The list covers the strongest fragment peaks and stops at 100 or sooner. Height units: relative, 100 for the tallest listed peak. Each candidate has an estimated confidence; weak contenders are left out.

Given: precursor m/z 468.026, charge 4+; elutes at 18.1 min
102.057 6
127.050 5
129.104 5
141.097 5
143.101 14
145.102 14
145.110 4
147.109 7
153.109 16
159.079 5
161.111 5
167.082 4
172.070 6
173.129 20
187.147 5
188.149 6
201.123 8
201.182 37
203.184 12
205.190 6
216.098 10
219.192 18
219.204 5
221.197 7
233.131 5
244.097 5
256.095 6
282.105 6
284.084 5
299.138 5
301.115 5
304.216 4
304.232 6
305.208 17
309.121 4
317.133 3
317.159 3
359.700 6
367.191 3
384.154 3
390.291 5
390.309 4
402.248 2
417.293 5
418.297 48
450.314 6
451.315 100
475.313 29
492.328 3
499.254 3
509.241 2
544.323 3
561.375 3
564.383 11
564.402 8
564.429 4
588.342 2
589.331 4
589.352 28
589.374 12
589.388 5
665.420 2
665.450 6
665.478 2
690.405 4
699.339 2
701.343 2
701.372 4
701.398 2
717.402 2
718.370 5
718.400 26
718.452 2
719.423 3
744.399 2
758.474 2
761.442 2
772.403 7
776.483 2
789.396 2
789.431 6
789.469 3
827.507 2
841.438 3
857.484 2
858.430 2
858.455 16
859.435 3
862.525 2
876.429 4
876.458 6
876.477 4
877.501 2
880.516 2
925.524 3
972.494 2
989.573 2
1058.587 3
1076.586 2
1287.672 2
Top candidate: [iTRAQ8plex]-LGNEASISQTIK[iTRAQ8plex] [99%]
Mods: an iTRAQ 8-plex tag on the N-terminus and an iTRAQ 8-plex tag on K12; Matched intensity: 53%; Backbone bonds with an ion: 11 of 11; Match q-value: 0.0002; Stretches of unproven order: none
Peak identities: 102.06 (imm(E)); 159.08 (internal-AS); 172.07 (internal-GN); 173.13 (internal-SI-CO); 201.12 (internal-SI); 216.10 (internal-SQ); 244.10 (internal-NE); 301.12 (internal-GNE); 305.21 (whole tag); 390.31 (a1); 418.30 (b1); 451.32 (y1); 475.31 (b2); 561.38 (a3); 564.40 (y2); 589.35 (b3); 665.45 (y3); 690.41 (a4); 701.37 (b4-NH3); 717.40 (y11-H2O^2); 718.40 (b4); 761.44 (a5); 772.40 (b5-NH3); 776.48 (y4-NH3); 789.43 (b5); 858.46 (b6-H2O); 859.44 (b6-NH3); 862.53 (y5-H2O); 876.48 (b6); 880.52 (y5); 989.57 (b7); 1058.59 (b8-H2O); 1076.59 (b8); 1287.67 (b10-H2O)

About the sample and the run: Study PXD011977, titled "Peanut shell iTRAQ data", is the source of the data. The biological material was derived from Arachis hypogaea. Experimental condition: run type: fraction series; material: shell; extract: high-pH reversed-phase peptide fraction; itraq channels: mixed treatment conditions. The proteins underwent trypsin digestion. What were the spectra measured on? TripleTOF 5600.